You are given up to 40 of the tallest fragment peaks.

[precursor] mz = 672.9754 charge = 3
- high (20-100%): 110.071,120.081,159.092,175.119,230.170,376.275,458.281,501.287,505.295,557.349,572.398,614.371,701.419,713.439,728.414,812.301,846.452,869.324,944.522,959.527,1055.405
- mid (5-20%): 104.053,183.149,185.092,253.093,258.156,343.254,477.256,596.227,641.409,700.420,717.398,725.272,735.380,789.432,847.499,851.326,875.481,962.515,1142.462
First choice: [+229.1629]-LDVGNFSWGSEC[+57.0215]C[+57.0215]TR
Certainty: near certain
Modified residues: a TMT 6/10/11-plex tag on the N-terminus, carbamidomethylation on C12 and carbamidomethylation on C13; Elemental formula: C82[13C]4H130N23[15N]O28S2; Calculated monoisotopic mass: 2015.9032 Da; Precursor mass error: +0.6 ppm; Intensity explained: 61%; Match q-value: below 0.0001; Neutral mass: 2015.904 Da; Order not shown by the fragments: C12-T14
Matched peaks: y1 at 175.119, y4 at 596.227, y5 at 725.272, y6 at 812.301, y7 at 869.324, y8 at 1055.405, b1 at 343.254, b2 at 458.281, b3 at 557.349, b4 at 614.371, b5 at 728.414, b6 at 875.481, b7 at 962.515, y2-H2O at 258.156, a5 at 700.420, immonium F at 120.081, immonium W at 159.092, whole tag at 230.170

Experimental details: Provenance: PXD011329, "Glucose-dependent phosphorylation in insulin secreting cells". Species: Rattus norvegicus. The sample: strain: INS-1E; material: cell lysate; medium: Krebs-Ringer bicarbonate HEPES buffer; multiplexed conditions: high glucose 16.7 mM and low glucose 2.5 mM at 5, 30 and 60 min. Protease: trypsin. Instrument: LTQ Orbitrap Elite.